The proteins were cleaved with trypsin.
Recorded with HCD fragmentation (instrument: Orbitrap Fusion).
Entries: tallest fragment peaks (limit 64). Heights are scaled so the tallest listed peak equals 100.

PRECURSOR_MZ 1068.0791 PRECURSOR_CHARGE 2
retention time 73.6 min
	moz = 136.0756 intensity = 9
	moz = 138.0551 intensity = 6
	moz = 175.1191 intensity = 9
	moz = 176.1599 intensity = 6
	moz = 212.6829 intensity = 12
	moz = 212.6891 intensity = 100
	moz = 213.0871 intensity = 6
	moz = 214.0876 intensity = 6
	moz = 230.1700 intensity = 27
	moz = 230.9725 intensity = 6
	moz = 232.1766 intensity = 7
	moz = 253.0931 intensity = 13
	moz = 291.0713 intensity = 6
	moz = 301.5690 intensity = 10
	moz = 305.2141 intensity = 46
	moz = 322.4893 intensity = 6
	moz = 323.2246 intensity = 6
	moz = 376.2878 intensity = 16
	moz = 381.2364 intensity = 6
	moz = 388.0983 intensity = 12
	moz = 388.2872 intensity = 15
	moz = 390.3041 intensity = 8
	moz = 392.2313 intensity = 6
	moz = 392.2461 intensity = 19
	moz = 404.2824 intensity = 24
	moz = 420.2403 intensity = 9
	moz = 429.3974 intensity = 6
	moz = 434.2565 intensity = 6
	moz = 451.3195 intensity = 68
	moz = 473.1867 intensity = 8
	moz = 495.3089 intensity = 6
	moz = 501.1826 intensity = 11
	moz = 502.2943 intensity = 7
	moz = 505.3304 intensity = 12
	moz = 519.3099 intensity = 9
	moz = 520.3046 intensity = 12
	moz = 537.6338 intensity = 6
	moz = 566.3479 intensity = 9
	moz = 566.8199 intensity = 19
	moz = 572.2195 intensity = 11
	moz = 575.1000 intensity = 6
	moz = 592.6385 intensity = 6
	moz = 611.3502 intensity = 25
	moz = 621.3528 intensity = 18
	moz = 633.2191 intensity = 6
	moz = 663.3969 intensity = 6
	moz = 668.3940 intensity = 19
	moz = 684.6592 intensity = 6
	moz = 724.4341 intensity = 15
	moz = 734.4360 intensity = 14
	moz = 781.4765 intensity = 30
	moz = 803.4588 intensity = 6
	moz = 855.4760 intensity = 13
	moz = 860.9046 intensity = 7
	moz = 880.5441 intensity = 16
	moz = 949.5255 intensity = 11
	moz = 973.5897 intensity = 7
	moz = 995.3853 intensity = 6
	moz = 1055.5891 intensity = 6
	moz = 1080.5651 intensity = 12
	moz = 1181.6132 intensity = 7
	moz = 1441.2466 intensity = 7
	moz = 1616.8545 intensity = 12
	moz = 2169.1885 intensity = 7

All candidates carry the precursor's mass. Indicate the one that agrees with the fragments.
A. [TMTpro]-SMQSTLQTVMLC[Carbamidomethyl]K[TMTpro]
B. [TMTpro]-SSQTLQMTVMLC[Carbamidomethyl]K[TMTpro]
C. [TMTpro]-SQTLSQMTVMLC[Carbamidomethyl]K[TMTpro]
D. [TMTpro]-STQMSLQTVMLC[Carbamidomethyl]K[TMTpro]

C, which is [TMTpro]-SQTLSQMTVMLC[Carbamidomethyl]K[TMTpro]. Match counts for b and y ions: 8 for A, 9 for B, 12 for C and 9 for D.

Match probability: 99%
Fragment matches:
ion	m/z
cleaved tag	305.2141
b(1)	392.2461
y(1)	451.3195
b(2)-H2O	502.2943
b(2)	520.3046
y(2)	611.3502
b(3)	621.3528
y(3)	724.4341
b(4)	734.4360
b(5)-H2O	803.4588
y(4)	855.4760
b(6)	949.5255
y(6)	1055.5891
b(7)	1080.5651
b(8)	1181.6132